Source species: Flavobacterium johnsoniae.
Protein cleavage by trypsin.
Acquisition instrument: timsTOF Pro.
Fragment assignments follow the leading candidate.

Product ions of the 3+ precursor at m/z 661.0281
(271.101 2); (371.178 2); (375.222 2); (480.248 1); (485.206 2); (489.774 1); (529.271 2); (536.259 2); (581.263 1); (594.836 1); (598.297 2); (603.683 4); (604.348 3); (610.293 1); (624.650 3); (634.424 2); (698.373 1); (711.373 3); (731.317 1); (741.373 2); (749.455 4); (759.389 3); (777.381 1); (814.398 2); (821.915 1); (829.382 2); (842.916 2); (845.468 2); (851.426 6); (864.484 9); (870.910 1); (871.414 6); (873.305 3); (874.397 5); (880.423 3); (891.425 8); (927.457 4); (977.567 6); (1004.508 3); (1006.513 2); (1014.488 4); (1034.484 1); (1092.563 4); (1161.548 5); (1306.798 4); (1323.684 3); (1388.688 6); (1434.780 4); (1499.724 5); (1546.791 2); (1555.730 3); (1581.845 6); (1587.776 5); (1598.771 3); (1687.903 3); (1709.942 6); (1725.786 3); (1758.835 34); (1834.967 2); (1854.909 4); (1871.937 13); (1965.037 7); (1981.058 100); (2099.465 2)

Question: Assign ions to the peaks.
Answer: 1981.058 [p] | 864.484 [y7] | 891.425 [b8] | 977.567 [y8] | 1581.845 [y13] | 1709.942 [y14] | 874.397 [b8-NH3] | 1434.780 [y12] | 749.455 [y6] | 1004.508 [b9] | 1687.903 [b15] | 529.271 [b5-H2O] | 1834.967 [b16] | 634.424 [y5] | 777.381 [b7]

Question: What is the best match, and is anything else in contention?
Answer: {"GDVKFETNLLDDKVLFK": 0.99}

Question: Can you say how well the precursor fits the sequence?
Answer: Compared with the calculated m/z (661.0262), the error amounts to +2.9 ppm.

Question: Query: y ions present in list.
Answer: y5, y6, y7, y8, y12, y13 and y14.

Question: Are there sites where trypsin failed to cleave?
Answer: The enzyme failed to cut after K4 and K13, giving a count of 2.